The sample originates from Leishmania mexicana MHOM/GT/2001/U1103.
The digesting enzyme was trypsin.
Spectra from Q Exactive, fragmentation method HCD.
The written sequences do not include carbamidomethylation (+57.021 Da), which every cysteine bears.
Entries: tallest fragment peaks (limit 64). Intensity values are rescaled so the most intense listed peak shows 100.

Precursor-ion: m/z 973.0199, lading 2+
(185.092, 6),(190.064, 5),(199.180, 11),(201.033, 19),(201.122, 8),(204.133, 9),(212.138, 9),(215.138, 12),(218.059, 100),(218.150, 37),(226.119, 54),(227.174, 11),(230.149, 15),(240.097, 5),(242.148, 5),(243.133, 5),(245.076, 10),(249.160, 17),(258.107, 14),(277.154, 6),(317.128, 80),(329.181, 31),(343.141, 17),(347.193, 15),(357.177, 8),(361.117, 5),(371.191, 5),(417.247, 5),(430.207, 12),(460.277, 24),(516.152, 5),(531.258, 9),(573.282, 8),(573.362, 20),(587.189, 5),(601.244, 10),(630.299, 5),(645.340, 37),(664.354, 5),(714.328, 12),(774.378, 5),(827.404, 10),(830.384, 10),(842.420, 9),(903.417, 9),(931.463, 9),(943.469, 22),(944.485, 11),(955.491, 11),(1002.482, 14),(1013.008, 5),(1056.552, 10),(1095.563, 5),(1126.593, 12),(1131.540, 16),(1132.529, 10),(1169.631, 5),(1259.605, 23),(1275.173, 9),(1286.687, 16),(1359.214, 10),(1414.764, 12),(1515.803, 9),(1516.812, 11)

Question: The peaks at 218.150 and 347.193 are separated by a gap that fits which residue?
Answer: A gap of 129.043 fits glutamate (E), residue mass 129.043.

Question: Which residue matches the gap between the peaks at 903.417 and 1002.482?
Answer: Observed difference: 99.065. Matching residue: valine (V). Residue mass: 99.068.

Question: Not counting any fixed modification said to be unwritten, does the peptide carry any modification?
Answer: No modification to report.

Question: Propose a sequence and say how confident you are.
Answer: {"GCVLTKDEVEQILLEAK": 0.99}

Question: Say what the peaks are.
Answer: a2 (190.064) | internal-IL-CO (199.180) | y2-NH3 (201.122) | internal-TK-H2O (212.138) | internal-LT (215.138) | b2 (218.059) | y2 (218.150) | internal-IL (227.174) | internal-TK (230.149) | internal-EQ-H2O (240.097) | internal-QI (242.148) | internal-LE (243.133) | internal-DE (245.076) | internal-EQ (258.107) | b3 (317.128) | y3-H2O (329.181) | y3 (347.193) | internal-VEQ (357.177) | internal-EQI (371.191) | b4 (430.207) | y4 (460.277) | b5 (531.258) | y5 (573.362) | b11^2 (630.299) | b7 (774.378) | b8 (903.417) | b9 (1002.482) | b10 (1131.540) | b11 (1259.605) | y11 (1286.687) | y12 (1414.764) | y13 (1515.803) | y13 iso1 (1516.812)

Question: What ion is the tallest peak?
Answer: The peak at m/z 218.059 belongs to b2, i.e. the first 2 residues (GC), charge 1+.

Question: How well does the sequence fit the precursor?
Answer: With a calculated m/z of 973.0192, the error comes to +0.8 ppm.

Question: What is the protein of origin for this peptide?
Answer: Flagellar attachment zone protein (LMXM_33_0690, E9B4N8), residues 308 to 324.

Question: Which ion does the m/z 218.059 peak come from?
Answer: The ion at m/z 218.059 is b2, corresponding to the first 2 residues (GC), charge 1+.